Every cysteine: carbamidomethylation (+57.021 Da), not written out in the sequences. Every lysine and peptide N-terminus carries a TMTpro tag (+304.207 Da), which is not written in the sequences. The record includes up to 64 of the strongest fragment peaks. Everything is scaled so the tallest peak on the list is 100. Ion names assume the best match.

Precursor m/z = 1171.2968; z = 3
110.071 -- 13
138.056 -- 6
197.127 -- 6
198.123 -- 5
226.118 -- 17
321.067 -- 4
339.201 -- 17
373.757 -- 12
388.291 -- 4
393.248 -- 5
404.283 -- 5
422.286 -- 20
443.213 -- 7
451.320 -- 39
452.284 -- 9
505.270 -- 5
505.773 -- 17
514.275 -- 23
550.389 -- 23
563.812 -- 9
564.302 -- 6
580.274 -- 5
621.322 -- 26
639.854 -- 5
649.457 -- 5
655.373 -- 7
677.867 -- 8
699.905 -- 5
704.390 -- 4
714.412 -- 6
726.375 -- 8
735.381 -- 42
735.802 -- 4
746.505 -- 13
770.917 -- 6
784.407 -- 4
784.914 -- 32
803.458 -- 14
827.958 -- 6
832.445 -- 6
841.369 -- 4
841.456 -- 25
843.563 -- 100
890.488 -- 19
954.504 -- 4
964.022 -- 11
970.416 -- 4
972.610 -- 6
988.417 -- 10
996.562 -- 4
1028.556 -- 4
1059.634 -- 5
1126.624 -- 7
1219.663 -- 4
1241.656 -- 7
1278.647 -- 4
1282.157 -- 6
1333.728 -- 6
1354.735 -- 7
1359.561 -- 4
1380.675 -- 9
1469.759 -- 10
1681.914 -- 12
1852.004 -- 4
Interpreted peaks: [(451.320, "y1 +K"), (550.389, "y2 +V"), (649.457, "y3 +V"), (746.505, "y4 +P"), (373.757, "y4 2+"), (843.563, "y5 +P"), (422.286, "y5 2+"), (972.610, "y6 +E"), (1059.634, "y7 +S"), (1219.663, "y8 +C"), (404.283, "b1 +V"), (704.390, "b4 +NGE"), (803.458, "b5 +V"), (890.488, "b6 +S"), (514.275, "b7 2+ +H"), (1126.624, "b8 +V"), (563.812, "b8 2+"), (1241.656, "b9 +D"), (621.322, "b9 2+"), (1354.735, "b10 +I"), (677.867, "b10 2+"), (1469.759, "b11 +D"), (735.381, "b11 2+"), (784.914, "b12 2+ +V"), (1681.914, "b13 +L"), (841.456, "b13 2+"), (964.022, "y14-NH3 2+"), (505.270, "b7-H2O 2+"), (505.773, "b7-NH3 2+"), (726.375, "b11-H2O 2+"), (832.445, "b13-H2O 2+"), (197.127, "int. PV"), (198.123, "int. PQ-CO"), (226.118, "int. PQ"), (321.067, "int. CC"), (339.201, "int. LPQ"), (393.248, "int. PPVV"), (443.213, "int. VDID"), (452.284, "int. LPQI"), (110.071, "imm H")]
Proposed sequence: VNGEVSHVDIDVLPQIICCSEPPVVK, firm
Precursor error: -0.7 ppm
Backbone bonds with an ion: 19 of 25
From protein: Band 4.1-like protein 2 (EPB41L2, O43491)
Protein positions: 849-874
Protein's organism: Homo sapiens
Residues whose order the peaks leave open: N2-E4, P14-C18

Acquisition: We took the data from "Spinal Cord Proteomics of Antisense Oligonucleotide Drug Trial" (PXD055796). Sample organism: Homo sapiens. Sample conditions: run type: fraction series; material: spinal cord tissue; extract: high-pH reversed-phase peptide fraction; fraction: 87. The digestion used trypsin. Spectra from Orbitrap Astral, fragmentation method HCD.